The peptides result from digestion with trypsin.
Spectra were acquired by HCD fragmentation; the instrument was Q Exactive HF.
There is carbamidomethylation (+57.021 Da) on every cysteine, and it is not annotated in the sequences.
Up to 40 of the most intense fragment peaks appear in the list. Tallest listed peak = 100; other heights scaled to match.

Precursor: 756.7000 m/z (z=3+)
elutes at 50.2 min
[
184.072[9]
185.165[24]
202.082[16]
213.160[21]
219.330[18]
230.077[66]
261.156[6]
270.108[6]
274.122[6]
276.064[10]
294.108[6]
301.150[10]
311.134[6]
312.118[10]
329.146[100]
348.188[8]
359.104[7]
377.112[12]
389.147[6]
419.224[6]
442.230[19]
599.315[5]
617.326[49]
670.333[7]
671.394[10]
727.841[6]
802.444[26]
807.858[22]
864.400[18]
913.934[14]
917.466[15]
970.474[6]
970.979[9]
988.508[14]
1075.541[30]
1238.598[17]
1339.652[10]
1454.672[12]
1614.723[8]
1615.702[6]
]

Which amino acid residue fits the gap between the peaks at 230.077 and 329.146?
Between the peaks lies a gap of 99.069, matching valine (V), for which the residue mass is 99.068.

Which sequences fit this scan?
NDVIVLCDTYSADGKPTASNK
Confidence: almost certain, 99%

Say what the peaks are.
261.156 y2; 348.188 y3; 419.224 y4; 617.326 y6; 802.444 y8; 917.466 y9; 988.508 y10; 1075.541 y11; 1238.598 y12; 1339.652 y13; 670.333 y13²⁺; 1454.672 y14; 727.841 y14²⁺; 1614.723 y15; 807.858 y15²⁺; 864.400 y16²⁺; 913.934 y17²⁺; 970.474 y18²⁺; 230.077 b2; 329.146 b3; 442.230 b4; 599.315 y6-H2O; 311.134 b3-H2O; 312.118 b3-NH3; 202.082 a2; 301.150 a3; 185.165 internal VI-CO; 213.160 internal VI; 274.122 internal LC; 276.064 internal CD; 359.104 internal CDT-H2O; 377.112 internal CDT; 389.147 internal LCD; 970.979 y18²⁺ iso1